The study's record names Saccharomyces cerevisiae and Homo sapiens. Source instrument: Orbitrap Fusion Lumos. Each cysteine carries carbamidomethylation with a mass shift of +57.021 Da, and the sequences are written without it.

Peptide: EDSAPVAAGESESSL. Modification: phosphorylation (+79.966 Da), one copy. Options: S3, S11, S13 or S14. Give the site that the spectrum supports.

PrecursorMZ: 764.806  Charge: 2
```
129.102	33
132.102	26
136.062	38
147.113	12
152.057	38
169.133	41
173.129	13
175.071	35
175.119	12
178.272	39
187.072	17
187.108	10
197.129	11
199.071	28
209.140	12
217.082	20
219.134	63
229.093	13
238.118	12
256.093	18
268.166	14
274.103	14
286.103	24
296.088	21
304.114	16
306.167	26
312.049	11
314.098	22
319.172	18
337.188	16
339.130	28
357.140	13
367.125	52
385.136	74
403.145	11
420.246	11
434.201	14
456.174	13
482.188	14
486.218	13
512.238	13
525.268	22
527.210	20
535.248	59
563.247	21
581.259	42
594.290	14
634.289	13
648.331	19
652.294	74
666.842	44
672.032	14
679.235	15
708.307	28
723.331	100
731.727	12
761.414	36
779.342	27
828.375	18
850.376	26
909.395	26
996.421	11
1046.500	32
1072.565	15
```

The ions y7+ at 708.307, y8+ at 779.342 and y11+ at 1046.500 fit S3 and not S11. The modification must be on S3, not on S13, to fit y7+ at 708.307, y8+ at 779.342 and y11+ at 1046.500. S3 fits y2+ at 219.134, y7+ at 708.307 and y11+ at 1046.500; the alternative, S14, fails to. So it is S3: EDS[Phospho]APVAAGESESSL.

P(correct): 98%
Annotated peaks:
m/z 132.102: y1+
m/z 217.082: a2+
m/z 219.134: y2+
m/z 256.093: internal GES-H2O
m/z 268.166: internal APV
m/z 274.103: internal GES
m/z 286.103: internal SES-H2O
m/z 304.114: internal SES
m/z 306.167: y3+
m/z 314.098: b3-H3PO4+
m/z 385.136: b4-H3PO4+
m/z 403.145: internal GESE
m/z 482.188: b5-H3PO4+
m/z 525.268: internal PVAAGE
m/z 581.259: b6-H3PO4+
m/z 652.294: b7-H3PO4+
m/z 679.235: b6+
m/z 708.307: y7+
m/z 723.331: b8-H3PO4+
m/z 779.342: y8+
m/z 850.376: y9+
m/z 909.395: b10-H3PO4+
m/z 996.421: b11-H3PO4+
m/z 1046.500: y11+